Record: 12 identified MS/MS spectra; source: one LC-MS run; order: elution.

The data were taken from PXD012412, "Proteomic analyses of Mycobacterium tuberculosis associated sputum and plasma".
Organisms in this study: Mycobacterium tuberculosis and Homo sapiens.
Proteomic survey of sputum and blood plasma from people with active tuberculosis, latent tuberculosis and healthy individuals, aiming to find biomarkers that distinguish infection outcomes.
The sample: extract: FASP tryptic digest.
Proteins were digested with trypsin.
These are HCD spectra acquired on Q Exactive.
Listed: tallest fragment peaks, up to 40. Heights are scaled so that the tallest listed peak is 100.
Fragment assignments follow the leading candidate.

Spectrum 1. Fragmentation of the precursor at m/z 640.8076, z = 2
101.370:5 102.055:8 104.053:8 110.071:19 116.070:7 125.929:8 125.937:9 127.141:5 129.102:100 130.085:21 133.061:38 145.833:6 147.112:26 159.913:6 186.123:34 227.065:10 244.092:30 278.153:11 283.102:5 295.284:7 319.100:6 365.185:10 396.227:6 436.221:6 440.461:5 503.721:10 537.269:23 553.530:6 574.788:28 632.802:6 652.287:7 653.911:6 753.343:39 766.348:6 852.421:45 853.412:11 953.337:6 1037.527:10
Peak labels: 147.112 -> y1; 278.153 -> y2; 365.185 -> y3; 436.221 -> y4; 537.269 -> y5; 753.343 -> y7; 1037.527 -> y10; 244.092 -> b2; 129.102 -> y1-H2O; 130.085 -> y1-NH3; 574.788 -> y11-NH3 2+; 227.065 -> b2-NH3; 283.102 -> b3-H2O; 186.123 -> int. GK; 104.053 -> imm M
Call: DQGKVTDTASMK
Estimated probability: 99%

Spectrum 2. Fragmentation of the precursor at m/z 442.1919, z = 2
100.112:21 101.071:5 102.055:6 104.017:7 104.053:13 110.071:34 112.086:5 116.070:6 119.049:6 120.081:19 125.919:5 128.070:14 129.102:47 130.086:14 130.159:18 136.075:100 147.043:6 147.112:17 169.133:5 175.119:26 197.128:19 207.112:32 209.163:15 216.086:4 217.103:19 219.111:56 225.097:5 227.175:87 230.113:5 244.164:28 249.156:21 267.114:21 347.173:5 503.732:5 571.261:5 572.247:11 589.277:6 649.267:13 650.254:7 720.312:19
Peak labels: 147.112 -> y1; 244.164 -> y2; 347.173 -> y3; 589.277 -> y5; 720.312 -> y6; 129.102 -> y1-H2O; 130.086 -> y1-NH3; 572.247 -> y5-NH3; 267.114 -> a2; 101.071 -> imm Q; 104.053 -> imm M; 136.075 -> imm Y
Call: YMQNCPK
Estimated probability: 99%

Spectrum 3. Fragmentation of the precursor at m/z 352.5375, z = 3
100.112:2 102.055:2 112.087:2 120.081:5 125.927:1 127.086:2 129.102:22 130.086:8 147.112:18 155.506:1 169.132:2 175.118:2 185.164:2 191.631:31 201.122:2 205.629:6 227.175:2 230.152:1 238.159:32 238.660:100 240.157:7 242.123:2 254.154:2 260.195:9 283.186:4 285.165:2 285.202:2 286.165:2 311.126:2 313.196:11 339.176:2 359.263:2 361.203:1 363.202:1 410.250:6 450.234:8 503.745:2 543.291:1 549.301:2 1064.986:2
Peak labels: 147.112 -> y1; 260.195 -> y2; 363.202 -> y3; 450.234 -> y4; 549.301 -> y5; 313.196 -> b3; 410.250 -> b4; 205.629 -> b4 2+; 254.154 -> b5 2+; 129.102 -> y1-H2O; 130.086 -> y1-NH3; 120.081 -> b2-NH3 2+; 285.202 -> a3; 112.087 -> imm R-NH3
Call: VRGPPVSCIK
Estimated probability: 99%

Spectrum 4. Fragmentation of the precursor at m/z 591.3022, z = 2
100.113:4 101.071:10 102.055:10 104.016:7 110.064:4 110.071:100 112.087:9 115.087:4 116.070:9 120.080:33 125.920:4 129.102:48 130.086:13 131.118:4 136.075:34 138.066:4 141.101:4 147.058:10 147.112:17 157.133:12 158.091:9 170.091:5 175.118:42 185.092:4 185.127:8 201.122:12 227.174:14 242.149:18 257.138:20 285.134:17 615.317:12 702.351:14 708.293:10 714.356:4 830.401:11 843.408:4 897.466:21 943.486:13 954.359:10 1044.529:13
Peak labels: 175.118 -> y1; 897.466 -> y9; 1044.529 -> y10; 285.134 -> b2; 158.091 -> y1-NH3; 257.138 -> a2; 157.133 -> int. AL-CO; 185.127 -> int. AL; 227.174 -> int. LI; 242.149 -> int. GAL; 110.071 -> imm H; 112.087 -> imm R-NH3; 120.080 -> imm F
Call: HFCGGALIHAR
Estimated probability: 90%

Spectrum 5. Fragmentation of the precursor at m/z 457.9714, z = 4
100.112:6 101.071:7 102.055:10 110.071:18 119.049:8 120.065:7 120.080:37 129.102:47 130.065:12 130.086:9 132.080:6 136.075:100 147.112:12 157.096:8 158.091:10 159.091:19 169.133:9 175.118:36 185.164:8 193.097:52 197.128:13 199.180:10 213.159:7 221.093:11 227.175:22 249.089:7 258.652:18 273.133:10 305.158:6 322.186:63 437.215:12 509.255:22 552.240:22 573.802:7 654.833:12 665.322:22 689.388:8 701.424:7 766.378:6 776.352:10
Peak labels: 175.118 -> y1; 258.652 -> y4 2+; 509.255 -> y9 2+; 654.833 -> y11 2+; 221.093 -> b2; 158.091 -> y1-NH3; 193.097 -> a2; 102.055 -> imm E; 136.075 -> imm Y; 159.091 -> imm W
Call: GYNWYKGETVDANRR
Estimated probability: 90%

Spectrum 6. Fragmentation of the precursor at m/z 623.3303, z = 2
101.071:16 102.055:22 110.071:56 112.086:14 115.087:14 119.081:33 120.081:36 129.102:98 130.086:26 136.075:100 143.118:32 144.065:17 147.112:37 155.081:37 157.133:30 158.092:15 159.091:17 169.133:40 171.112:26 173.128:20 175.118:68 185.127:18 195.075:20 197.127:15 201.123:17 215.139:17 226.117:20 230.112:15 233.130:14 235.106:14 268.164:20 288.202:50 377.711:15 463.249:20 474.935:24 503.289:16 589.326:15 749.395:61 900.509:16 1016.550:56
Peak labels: 175.118 -> y1; 749.395 -> y6; 1016.550 -> y9; 230.112 -> b2; 158.092 -> y1-NH3; 268.164 -> int. PGL; 101.071 -> imm Q; 112.086 -> imm R-NH3; 136.075 -> imm Y
Call: TQPGLPYSQVR
Estimated probability: 90%

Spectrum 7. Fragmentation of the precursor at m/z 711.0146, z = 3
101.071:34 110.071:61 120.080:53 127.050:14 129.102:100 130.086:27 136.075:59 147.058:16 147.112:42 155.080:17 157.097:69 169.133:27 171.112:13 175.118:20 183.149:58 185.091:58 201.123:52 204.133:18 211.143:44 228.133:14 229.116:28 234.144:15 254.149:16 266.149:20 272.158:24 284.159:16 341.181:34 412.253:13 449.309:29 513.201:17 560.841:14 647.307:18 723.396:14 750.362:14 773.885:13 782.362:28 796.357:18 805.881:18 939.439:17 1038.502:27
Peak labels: 147.112 -> y1; 234.144 -> y2; 782.362 -> y14 2+; 185.091 -> b2; 284.159 -> b3; 341.181 -> b4; 129.102 -> y1-H2O; 130.086 -> y1-NH3; 750.362 -> y14-CH4SO 2+; 266.149 -> b3-H2O; 157.097 -> a2; 254.149 -> int. PVG; 101.071 -> imm Q; 110.071 -> imm H; 120.080 -> imm F
Call: SPVGVQPILNEHTFCAGM(+15.99)SK
Estimated probability: 85%
Other contenders: none of these [15%]

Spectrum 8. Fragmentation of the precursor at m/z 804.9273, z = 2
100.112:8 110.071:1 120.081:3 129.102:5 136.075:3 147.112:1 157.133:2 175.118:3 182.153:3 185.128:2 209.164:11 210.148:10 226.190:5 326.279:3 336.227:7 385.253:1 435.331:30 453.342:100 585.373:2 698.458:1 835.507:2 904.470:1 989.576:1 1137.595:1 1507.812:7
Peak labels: 175.118 -> y1; 385.253 -> y3; 585.373 -> y5; 698.458 -> y6; 835.507 -> y7; 185.128 -> b2; 157.133 -> a2; 110.071 -> imm H
Call: ALASECAQHLSLPLR
Estimated probability: 90%

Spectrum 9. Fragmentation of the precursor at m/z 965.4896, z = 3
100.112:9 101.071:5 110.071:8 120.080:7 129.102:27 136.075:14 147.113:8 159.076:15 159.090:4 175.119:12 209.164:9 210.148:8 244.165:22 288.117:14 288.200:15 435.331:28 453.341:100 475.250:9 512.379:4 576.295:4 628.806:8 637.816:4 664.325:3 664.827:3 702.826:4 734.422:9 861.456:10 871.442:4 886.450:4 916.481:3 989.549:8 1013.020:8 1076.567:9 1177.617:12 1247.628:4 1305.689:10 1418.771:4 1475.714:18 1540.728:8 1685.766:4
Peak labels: 175.119 -> y1; 288.200 -> y2; 861.456 -> y7; 989.549 -> y8; 1076.567 -> y9; 1177.617 -> y10; 1305.689 -> y11; 1418.771 -> y12; 1247.628 -> y22 2+; 159.076 -> b2; 288.117 -> b3; 871.442 -> b8; 637.816 -> b12 2+; 628.806 -> b12-H2O 2+; 664.325 -> b13-H2O 2+; 664.827 -> b13-NH3 2+; 101.071 -> imm Q
Call: SAELNKEVSTNTAMIQTSKTEITELR
Estimated probability: 90%

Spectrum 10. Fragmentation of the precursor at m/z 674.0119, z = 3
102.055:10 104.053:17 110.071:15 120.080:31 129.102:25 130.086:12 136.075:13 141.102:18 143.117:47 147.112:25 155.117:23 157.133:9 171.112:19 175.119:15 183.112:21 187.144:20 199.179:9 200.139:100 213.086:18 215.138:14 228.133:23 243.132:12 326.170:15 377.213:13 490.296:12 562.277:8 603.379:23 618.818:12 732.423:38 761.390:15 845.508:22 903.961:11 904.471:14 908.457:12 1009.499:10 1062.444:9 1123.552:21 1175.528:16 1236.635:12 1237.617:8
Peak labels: 175.119 -> y1; 377.213 -> y3; 490.296 -> y4; 603.379 -> y5; 732.423 -> y6; 845.508 -> y7; 1062.444 -> b11; 1175.528 -> b12; 102.055 -> imm E; 104.053 -> imm M
Call: SMKGAGTNEDALIEILTTR
Estimated probability: 90%

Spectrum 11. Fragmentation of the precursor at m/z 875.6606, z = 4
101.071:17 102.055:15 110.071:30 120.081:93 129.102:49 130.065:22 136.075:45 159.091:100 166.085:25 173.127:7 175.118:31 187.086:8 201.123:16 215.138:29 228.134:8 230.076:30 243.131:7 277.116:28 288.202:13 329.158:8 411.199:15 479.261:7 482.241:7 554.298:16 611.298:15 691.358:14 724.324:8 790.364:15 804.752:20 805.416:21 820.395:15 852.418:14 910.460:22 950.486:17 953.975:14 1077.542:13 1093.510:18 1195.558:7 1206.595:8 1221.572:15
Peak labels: 175.118 -> y1; 288.202 -> y2; 554.298 -> y4; 691.358 -> y5; 820.395 -> y6; 1077.542 -> y9; 1221.572 -> y11; 611.298 -> y11 2+; 790.364 -> y14 2+; 243.131 -> b2; 724.324 -> y13-NH3 2+; 411.199 -> b3-H2O; 482.241 -> b4-H2O; 852.418 -> b8-NH3; 102.055 -> a1; 215.138 -> a2; 173.127 -> int. TV-CO; 201.123 -> int. TV; 228.134 -> int. LN; 329.158 -> int. WAA; 101.071 -> imm Q; 110.071 -> imm H; 120.081 -> imm F; 159.091 -> imm W
Call: ELWAALNAWKENFM(+15.99)TVDQDGSGTVEHHELR
Estimated probability: 90%

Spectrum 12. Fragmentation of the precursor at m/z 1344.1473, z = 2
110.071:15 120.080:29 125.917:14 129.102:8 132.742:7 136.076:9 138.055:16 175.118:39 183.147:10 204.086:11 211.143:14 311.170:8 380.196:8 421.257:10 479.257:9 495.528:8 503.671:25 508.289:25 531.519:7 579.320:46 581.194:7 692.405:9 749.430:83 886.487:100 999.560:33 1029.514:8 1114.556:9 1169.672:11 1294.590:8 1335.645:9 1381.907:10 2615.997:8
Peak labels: 175.118 -> y1; 421.257 -> y3; 508.289 -> y4; 579.320 -> y5; 692.405 -> y6; 749.430 -> y7; 886.487 -> y8; 999.560 -> y9; 1169.672 -> y11; 1114.556 -> y22-H2O 2+; 1335.645 -> p-NH3 2+; 183.147 -> int. PL-CO; 211.143 -> int. PL; 110.071 -> imm H; 120.080 -> imm F
Call: (-17.03)-QAGVCFGDSGSPLVCNGLIHGIASFVR
Estimated probability: 90%